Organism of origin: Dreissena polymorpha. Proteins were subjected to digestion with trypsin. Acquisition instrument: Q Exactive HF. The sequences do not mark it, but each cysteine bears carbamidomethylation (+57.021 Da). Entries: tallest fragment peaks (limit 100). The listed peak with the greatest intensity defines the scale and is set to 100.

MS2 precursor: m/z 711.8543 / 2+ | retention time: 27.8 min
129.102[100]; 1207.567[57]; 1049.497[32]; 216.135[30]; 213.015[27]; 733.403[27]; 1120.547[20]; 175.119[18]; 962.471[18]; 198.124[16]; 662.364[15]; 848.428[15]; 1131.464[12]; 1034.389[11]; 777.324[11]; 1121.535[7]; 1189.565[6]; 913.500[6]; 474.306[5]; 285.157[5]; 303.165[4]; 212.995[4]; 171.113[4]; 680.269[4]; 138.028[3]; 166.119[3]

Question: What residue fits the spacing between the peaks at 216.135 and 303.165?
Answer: Spacing 87.030 -> serine (S), residue mass 87.032.

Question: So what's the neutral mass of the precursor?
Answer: In daltons, 1421.694, from (m/z − 1.00728) × 2.

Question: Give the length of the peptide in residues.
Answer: Length: 14 residues.

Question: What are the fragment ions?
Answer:
  175.119 y1 +R
  474.306 y4 +SIV
  662.364 y6 +GM
  733.403 y7 +A
  848.428 y8 +D
  962.471 y9 +N
  1049.497 y10 +S
  1120.547 y11 +A
  1207.567 y12 +S
  216.135 b2 +SK
  303.165 b3 +S
  1189.565 y12-18
  198.124 b2-18
  285.157 b3-18

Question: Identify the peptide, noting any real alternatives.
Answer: SKSASNDAGMSIVR
Certainty: 99%

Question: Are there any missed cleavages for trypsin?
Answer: 1, located after K2.

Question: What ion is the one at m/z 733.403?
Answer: What appears at m/z 733.403 is y7, namely the last 7 residues (AGMSIVR), charge 1+.

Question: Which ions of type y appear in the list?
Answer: y1, y4, y6, y7, y8, y9, y10, y11 and y12.